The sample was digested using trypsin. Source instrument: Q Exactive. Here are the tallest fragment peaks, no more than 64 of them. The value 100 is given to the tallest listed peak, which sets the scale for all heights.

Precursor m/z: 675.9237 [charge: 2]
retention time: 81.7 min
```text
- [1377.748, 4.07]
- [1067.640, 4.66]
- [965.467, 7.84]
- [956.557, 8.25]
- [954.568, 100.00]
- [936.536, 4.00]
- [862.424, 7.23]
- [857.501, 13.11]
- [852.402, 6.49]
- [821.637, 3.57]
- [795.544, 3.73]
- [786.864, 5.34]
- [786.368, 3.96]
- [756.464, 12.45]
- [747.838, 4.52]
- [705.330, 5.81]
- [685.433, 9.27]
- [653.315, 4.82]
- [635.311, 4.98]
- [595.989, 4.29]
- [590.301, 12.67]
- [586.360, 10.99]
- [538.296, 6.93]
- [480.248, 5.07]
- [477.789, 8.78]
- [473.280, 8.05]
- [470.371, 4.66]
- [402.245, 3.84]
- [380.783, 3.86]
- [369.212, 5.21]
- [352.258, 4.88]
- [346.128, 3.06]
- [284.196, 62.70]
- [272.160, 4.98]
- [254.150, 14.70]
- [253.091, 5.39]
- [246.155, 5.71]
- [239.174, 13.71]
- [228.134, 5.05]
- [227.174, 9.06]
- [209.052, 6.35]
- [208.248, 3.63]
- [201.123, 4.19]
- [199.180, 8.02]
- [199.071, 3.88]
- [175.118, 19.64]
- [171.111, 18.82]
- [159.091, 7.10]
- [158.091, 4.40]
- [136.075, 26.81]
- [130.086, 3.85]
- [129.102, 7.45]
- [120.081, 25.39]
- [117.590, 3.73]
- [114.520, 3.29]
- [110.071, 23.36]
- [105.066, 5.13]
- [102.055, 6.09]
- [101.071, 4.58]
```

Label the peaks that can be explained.
175.118 y(1) +R | 402.245 y(3) +QV | 473.280 y(4) +A | 586.360 y(5) +L | 685.433 y(6) +V | 756.464 y(7) +A | 857.501 y(8) +T | 954.568 y(9) +P | 477.789 y(9)^2+ | 1067.640 y(10) +L | 171.111 b(2) +LG | 284.196 b(3) +I | 158.091 y(1)-17 | 199.180 int IL-28 | 227.174 int IL | 228.134 int QV | 254.150 int TAV-18 | 272.160 int TAV | 369.212 int PTAV | 101.071 immonium Q

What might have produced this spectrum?
LGILPTAVLAQVR
Confidence in the match: 99%
Not ruled out: -